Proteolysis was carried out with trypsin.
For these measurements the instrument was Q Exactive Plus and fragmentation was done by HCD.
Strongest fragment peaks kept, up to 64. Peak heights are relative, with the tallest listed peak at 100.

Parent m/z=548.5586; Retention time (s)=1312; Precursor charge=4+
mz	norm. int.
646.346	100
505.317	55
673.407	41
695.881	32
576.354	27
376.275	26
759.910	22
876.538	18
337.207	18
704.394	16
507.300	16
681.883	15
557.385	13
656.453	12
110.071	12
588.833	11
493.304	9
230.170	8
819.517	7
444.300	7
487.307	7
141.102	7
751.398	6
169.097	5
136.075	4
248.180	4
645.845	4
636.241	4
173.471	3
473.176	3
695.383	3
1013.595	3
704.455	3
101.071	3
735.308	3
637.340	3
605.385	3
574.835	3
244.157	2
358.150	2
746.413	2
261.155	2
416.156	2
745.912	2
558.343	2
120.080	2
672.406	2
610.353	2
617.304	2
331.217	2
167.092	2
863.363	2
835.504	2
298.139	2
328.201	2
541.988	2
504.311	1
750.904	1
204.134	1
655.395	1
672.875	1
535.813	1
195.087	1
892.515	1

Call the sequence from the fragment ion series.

The precursor m/z of 548.5586 at charge 4+ translates to a neutral mass of 2190.205 Da.

y ladder as read from the C-terminus, with water plus a proton (19.018) as the base:
y1 376.275: +357.257 = K(+229.16)
y2 505.317: +129.042 = E
y3 576.354: +71.037 = A
y4 673.407: +97.053 = P
Gap from the last y ion to MH+: 1517.81 = a gap, left open

Reading from the N-terminal end, the b series starts at a proton (1.007):
b1 331.217: +330.210 = T with the terminal +229.16
b2 444.300: +113.083 = L/I
b3 557.385: +113.085 = L/I
b4 656.453: +99.068 = V
b5 819.517: +163.064 = Y
b6 876.538: +57.021 = G
b7 1013.595: +137.057 = H

From b 1013.595, y 673.407 and the neutral mass: 505.22 = a gap, left open

Reading, N- to C-terminus: [+229.1629]-TLLVYGH(505.22 Da)PAEK[+229.1629] (unresolved stretches are given as masses). L is written for L/I.

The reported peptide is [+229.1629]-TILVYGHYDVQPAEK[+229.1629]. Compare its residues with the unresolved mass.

Gap 505.22 -> YDVQ (505.217)
The whole peptide comes to 2190.209 Da, against 2190.205 measured.

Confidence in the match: very high, 99%
Assigned peaks: {"646.346": "b9++", "505.317": "y2", "673.407": "y4", "695.881": "b10++", "576.354": "y3", "376.275": "y1", "759.910": "b11++", "876.538": "b6", "337.207": "y4++", "507.300": "b7++", "557.385": "b3", "656.453": "b4", "110.071": "imm. H", "588.833": "b8++", "230.170": "intact tag", "819.517": "b5", "444.300": "b2", "487.307": "y2-H2O", "141.102": "PA-CO internal", "751.398": "b11-NH3++", "169.097": "PA internal", "136.075": "imm. Y", "473.176": "GHYD internal", "1013.595": "b7", "101.071": "imm. Q", "637.340": "b9-H2O++", "244.157": "y2-H2O++", "358.150": "YGH internal", "416.156": "HYD internal", "558.343": "y3-H2O", "331.217": "b1", "167.092": "GH-CO internal", "298.139": "PAE internal", "328.201": "y4-H2O++", "750.904": "b11-H2O++", "655.395": "y4-H2O", "195.087": "GH internal"}